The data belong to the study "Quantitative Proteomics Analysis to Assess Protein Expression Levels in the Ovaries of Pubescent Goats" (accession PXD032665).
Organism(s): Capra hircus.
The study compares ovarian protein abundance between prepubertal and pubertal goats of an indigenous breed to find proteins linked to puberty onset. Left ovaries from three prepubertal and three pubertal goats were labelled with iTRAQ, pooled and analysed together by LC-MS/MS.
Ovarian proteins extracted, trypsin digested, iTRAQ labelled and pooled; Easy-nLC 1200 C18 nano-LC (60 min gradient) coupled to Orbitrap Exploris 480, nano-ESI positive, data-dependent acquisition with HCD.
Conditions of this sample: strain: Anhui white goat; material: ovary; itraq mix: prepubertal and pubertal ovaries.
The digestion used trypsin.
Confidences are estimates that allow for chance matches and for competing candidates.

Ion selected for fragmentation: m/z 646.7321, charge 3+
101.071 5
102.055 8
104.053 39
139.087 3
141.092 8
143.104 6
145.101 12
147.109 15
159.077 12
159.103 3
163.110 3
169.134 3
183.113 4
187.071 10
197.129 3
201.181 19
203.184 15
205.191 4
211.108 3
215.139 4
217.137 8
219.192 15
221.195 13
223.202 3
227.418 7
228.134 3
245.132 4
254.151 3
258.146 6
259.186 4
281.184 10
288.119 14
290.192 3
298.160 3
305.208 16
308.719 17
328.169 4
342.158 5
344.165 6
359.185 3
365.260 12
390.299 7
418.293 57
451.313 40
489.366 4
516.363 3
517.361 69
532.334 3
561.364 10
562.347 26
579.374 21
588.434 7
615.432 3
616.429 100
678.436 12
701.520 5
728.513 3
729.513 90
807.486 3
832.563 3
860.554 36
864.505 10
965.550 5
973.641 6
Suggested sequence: (+304.21)-IVVLMLTGEVQK(+304.21) [0.99]
Molecular formula: C74[13C]14H156N20[15N]2O23S | Backbone bonds with an ion: 11 of 11 | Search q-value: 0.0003 | Order not shown by the fragments: none
Fragment matches: 101.071 is Q immonium, 102.055 is E immonium, 104.053 is M immonium, 159.077 is internal TG, 187.071 is internal GE, 197.129 is internal LT-H2O, 215.139 is internal LT, 217.137 is internal LM-CO, 228.134 is internal VQ, 245.132 is internal LM, 288.119 is internal TGE, 290.192 is y2²⁺, 305.208 is cleaved tag, 390.299 is a1, 418.293 is b1, 451.313 is y1, 489.366 is a2, 517.361 is b2, 561.364 is y2-H2O, 562.347 is y2-NH3, 579.374 is y2, 588.434 is a3, 616.429 is b3, 678.436 is y3, 701.520 is a4, 729.513 is b4, 807.486 is y4, 832.563 is a5, 860.554 is b5, 864.505 is y5, 965.550 is y6, 973.641 is b6